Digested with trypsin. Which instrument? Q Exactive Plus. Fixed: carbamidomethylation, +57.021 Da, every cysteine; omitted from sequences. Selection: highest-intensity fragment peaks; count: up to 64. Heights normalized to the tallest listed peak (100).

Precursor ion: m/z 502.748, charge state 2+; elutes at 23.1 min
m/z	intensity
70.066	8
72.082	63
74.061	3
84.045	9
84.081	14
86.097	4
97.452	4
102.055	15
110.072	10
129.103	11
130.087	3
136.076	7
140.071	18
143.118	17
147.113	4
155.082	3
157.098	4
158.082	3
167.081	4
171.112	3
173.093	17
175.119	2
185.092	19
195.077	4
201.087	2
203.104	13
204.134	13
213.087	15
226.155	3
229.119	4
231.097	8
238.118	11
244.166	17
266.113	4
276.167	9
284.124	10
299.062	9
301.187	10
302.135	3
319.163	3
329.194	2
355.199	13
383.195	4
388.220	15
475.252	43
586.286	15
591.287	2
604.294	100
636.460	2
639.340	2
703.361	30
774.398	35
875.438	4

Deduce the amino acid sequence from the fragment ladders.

For precursor m/z 502.748 and charge 2+: neutral mass 1003.481 Da.

For the y series, read from the C-terminus and start from water plus a proton (19.018):
y1 147.113: +128.095 = K
y2 244.166: +97.053 = P
y3 301.187: +57.021 = G
y4 388.220: +87.033 = S
y5 475.252: +87.032 = S
y6 604.294: +129.042 = E
y7 703.361: +99.067 = V
y8 774.398: +71.037 = A
Going from the last y ion to the whole peptide (MH+): 230.09 = a gap, perhaps E + T, or M + V

b series, read from the N-terminus, starting from a proton (1.007):
b2 231.097: +230.090 = a gap, perhaps E + T, or M + V
b3 302.135: +71.038 = A

These singly charged ions give only part of the sequence: <gap 230.090>AVESSGPK.

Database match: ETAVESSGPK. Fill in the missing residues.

- ET: calculated 230.090, observed 230.090
The peptide's calculated mass is 1003.482 Da.

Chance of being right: 0.99
Labelled peaks:
- P immonium, 70.07
- V immonium, 72.08
- T immonium, 74.06
- E-H2O immonium, 84.05
- K-NH3 immonium, 84.08
- a1+, 102.06
- y1-H2O+, 129.10
- y1-NH3+, 130.09
- internal AV-CO, 143.12
- y1+, 147.11
- internal GP, 155.08
- internal AV, 171.11
- internal TA, 173.09
- a2+, 203.10
- b2-H2O+, 213.09
- y2-H2O+, 226.16
- internal VE, 229.12
- b2+, 231.10
- y2+, 244.17
- b3-H2O+, 284.12
- y3+, 301.19
- b3+, 302.14
- b4-H2O+, 383.20
- y4+, 388.22
- y5+, 475.25
- y6-H2O+, 586.29
- y6+, 604.29
- y7+, 703.36
- y8+, 774.40